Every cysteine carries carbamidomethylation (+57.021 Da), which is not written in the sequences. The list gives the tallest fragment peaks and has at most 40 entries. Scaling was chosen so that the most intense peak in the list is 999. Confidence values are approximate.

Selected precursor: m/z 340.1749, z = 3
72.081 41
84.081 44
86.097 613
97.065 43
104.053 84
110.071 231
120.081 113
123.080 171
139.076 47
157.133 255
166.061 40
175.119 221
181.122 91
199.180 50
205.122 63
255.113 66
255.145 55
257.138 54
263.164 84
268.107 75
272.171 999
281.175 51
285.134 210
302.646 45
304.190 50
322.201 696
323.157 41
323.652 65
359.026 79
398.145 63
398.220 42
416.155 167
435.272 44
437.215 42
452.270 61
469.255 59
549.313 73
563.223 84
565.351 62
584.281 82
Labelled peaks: 272.171: y2; 86.097: Imm-L/I; 157.133: a2; 110.071: Imm-H; 175.119: y1; 285.134: int(FH); 416.155: int(HYD); 120.081: Imm-F; 563.223: int(FHYD); 469.255: b4; 255.145: y2-NH3; 257.138: int(FH-CO); 398.220: int(LFH)
Peptide candidates:
  ALFHYDPR | 90%
PTMs: none; Theoretical neutral mass: 1017.5032 Da; Error: -0.3 ppm; Backbone bonds with an ion: 3 of 7; From protein: MAGUK p55 subfamily member 3 (Mpp3, O88910); Residues: 233-240; Stretches of unproven order: A1-H4, Y5-D6

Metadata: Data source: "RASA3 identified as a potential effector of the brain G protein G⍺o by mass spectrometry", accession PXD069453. The sample material stems from Mus musculus. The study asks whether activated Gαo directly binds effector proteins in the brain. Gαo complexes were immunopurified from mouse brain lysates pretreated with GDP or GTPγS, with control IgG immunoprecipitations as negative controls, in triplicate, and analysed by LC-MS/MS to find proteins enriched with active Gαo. Conditions of this sample: material: whole brain lysate immunoprecipitate; treatment: control IgG IP; extract: gel plug in-gel tryptic digest. For digestion, trypsin was used. Tandem mass spectra were obtained on Q Exactive Plus.